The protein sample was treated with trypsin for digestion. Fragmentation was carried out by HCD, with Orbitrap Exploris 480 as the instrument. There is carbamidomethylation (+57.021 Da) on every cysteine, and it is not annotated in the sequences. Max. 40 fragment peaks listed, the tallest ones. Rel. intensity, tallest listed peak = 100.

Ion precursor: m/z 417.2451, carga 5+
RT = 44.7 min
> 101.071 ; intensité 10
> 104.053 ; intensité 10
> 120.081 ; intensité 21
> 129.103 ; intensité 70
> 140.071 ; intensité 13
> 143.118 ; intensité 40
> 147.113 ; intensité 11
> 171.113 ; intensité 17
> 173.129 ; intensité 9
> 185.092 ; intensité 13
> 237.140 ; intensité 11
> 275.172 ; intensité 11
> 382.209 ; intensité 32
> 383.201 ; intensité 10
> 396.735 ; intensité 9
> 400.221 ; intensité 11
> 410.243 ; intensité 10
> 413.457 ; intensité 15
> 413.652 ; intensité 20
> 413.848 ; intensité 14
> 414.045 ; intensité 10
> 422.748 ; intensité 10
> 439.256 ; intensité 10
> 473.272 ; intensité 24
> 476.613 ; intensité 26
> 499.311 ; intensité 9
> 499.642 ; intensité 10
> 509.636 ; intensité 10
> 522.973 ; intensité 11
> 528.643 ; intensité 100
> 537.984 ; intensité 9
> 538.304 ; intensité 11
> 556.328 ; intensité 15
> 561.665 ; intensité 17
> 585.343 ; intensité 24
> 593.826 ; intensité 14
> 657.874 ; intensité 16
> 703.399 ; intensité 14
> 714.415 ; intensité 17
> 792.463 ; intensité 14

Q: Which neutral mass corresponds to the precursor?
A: Take the m/z, subtract 1.00728, multiply what remains by 5, and you get 2081.189 Da.

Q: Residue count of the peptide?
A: The peptide has 20 residues.

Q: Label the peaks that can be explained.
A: 147.113 y1, 275.172 y3, 473.272 y5, 237.140 y5++, 422.748 y8++, 593.826 y11++, 657.874 y12++, 714.415 y13++, 476.613 y13+++, 509.636 y14+++, 792.463 y15++, 528.643 y15+++, 561.665 y16+++, 585.343 y17+++, 400.221 b4, 129.103 y1-H2O, 382.209 b4-H2O, 538.304 b6-H2O, 101.071 a1, 143.118 internal VA-CO, 171.113 internal VA

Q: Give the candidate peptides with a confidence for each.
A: QTVAVGVIKNVEKKDPTGAK
Match probability: 99%
Other possibilities: none close

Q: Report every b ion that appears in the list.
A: b4.

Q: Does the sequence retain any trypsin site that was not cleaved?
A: Missed sites: 3, after K9, K13 and K14.